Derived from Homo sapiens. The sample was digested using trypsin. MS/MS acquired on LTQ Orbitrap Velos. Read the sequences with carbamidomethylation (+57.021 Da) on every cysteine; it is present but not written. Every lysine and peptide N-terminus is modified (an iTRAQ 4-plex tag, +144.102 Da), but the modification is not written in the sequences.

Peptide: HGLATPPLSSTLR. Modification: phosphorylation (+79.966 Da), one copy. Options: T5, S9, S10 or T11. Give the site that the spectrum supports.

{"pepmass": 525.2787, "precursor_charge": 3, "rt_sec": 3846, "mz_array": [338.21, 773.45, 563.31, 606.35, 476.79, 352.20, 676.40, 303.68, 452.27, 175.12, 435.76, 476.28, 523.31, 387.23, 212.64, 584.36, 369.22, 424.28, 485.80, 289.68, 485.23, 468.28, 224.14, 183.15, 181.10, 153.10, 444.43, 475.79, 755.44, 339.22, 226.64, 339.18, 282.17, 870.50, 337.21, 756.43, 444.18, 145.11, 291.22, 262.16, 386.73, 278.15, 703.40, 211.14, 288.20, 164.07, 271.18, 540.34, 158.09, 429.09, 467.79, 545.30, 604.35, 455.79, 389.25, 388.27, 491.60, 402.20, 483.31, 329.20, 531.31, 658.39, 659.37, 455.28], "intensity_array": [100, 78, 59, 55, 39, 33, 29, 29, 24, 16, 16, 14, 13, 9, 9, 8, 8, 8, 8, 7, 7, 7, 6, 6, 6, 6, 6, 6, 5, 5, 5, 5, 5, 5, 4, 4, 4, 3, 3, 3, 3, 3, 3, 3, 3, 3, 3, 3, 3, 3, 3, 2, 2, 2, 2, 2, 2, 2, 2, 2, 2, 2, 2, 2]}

Site assignment: T5 (HGLAT(ph)PPLSSTLR). Supporting ion data: y5 at 563.31, y6 at 676.40 and y7 at 773.45. Fit: T5, not S9. y5 at 563.31, y6 at 676.40 and y7 at 773.45 can be explained by T5 but not by S10. Supporting ion data: y5 at 563.31, y6 at 676.40 and y7 at 773.45. Fit: T5, not T11.

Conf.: 99%
Annotation: 175.12 y1 +R, 288.20 y2 +L, 389.25 y3 +T, 476.28 y4 +S, 563.31 y5 +S, 676.40 y6 +L, 773.45 y7 +P, 387.23 y7(2+), 870.50 y8 +P, 435.76 y8(2+), 282.17 b1 +H, 452.27 b3 +GL, 226.64 b3(2+), 523.31 b4 +A, 262.16 b4(2+), 158.09 y1-NH3, 271.18 y2-NH3, 545.30 y5-H2O, 658.39 y6-H2O, 659.37 y6-NH3, 755.44 y7-H2O, 606.35 b5-H3PO4, 303.68 b5-H3PO4(2+), 703.40 b6-H3PO4, 352.20 b6-H3PO4(2+), 424.28 a3, 183.15 internal-PL-CO, 211.14 internal-PL, 145.11 whole tag, 756.43 y7-H2O iso1